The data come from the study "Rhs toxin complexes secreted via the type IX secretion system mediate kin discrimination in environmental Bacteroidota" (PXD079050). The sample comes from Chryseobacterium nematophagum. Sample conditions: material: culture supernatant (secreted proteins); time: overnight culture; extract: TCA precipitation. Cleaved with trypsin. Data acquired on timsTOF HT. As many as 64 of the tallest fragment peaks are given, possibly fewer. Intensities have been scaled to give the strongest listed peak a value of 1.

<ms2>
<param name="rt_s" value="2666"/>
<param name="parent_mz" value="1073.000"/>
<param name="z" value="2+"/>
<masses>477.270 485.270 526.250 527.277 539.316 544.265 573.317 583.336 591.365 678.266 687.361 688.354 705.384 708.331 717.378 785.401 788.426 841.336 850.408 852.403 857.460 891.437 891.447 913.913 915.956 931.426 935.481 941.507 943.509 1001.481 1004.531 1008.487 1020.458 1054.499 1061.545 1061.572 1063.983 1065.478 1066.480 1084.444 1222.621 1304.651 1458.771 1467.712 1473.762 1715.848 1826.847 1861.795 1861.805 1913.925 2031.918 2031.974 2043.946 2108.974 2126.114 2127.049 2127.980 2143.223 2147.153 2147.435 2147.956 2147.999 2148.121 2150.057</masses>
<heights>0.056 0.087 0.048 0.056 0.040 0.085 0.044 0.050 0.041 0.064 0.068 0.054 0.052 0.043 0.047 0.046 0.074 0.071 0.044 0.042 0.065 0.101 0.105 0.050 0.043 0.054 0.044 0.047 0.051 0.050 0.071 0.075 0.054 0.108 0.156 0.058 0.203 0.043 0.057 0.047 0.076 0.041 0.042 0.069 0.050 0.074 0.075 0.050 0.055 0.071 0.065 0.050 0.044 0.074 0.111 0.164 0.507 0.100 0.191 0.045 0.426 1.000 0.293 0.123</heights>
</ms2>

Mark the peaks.
477.270 (y4), 705.384 (y6), 891.447 (y8), 1004.531 (y9), 1061.545 (y10), 1304.651 (y12), 1467.712 (y13), 1715.848 (y15), 1008.487 (y18 2+), 678.266 (b6), 841.336 (b7), 1084.444 (b9), 573.317 (y5-NH3), 687.361 (y6-H2O), 688.354 (y6-NH3), 1063.983 (p-H2O 2+)

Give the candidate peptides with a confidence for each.
EGENTFYGWGIDADLKDSK 99%

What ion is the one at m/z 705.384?
Peak m/z 705.384 -> y6: the last 6 residues (DLKDSK), charge 1+.

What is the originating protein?
M13 family peptidase (D1632_14295, A0A3M7L7M8), residues 156 to 174; it is shared, with other genes numbering 1.

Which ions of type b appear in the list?
b6, b7 and b9.